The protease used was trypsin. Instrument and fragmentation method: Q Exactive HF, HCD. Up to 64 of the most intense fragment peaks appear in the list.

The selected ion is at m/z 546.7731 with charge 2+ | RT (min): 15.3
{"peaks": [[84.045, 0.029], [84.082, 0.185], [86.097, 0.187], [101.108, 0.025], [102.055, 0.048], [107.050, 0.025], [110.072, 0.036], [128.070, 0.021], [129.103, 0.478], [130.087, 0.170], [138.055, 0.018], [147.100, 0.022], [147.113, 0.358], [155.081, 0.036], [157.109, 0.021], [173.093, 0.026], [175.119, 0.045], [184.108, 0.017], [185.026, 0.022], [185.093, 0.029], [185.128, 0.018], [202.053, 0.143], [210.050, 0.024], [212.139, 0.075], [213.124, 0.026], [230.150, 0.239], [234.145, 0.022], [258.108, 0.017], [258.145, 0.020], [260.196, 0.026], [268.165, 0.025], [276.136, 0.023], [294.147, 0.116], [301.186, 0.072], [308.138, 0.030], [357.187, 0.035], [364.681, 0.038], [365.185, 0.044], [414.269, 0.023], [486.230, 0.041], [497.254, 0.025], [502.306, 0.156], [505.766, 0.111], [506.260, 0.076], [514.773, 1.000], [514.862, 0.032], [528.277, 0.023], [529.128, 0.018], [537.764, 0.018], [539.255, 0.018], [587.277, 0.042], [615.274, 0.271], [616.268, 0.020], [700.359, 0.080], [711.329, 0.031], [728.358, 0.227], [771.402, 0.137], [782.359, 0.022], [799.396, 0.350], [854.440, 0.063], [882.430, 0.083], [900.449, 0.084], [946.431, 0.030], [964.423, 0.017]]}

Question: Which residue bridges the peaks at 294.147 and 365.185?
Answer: With a residue mass of 71.037, alanine (A) matches the gap of 71.038.

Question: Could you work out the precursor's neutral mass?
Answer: Multiplying (m/z − 1.00728) by 2 gives a neutral mass of 1091.532 Da.

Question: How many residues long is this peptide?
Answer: Peptide length = 9 residues.

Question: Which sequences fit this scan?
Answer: RAEEELAM(+15.99)K (high, 99%)

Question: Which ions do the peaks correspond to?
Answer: 84.045 [E-H2O immonium] | 84.082 [K-NH3 immonium] | 86.097 [L/I immonium] | 101.108 [K immonium] | 102.055 [E immonium] | 129.103 [y1-H2O] | 130.087 [y1-NH3] | 147.113 [y1] | 230.150 [y2-CH4SO] | 276.136 [y2-H2O] | 294.147 [y2] | 301.186 [y3-CH4SO] | 308.138 [b5++] | 357.187 [b3] | 364.681 [b6++] | 365.185 [y3] | 414.269 [y4-CH4SO] | 486.230 [b4] | 514.773 [precursor-CH4SO++] | 537.764 [precursor-H2O++] | 587.277 [a5] | 615.274 [b5] | 700.359 [a6] | 711.329 [b6-NH3] | 728.358 [b6] | 771.402 [a7] | 799.396 [b7] | 882.430 [b8-CH4SO] | 946.431 [b8]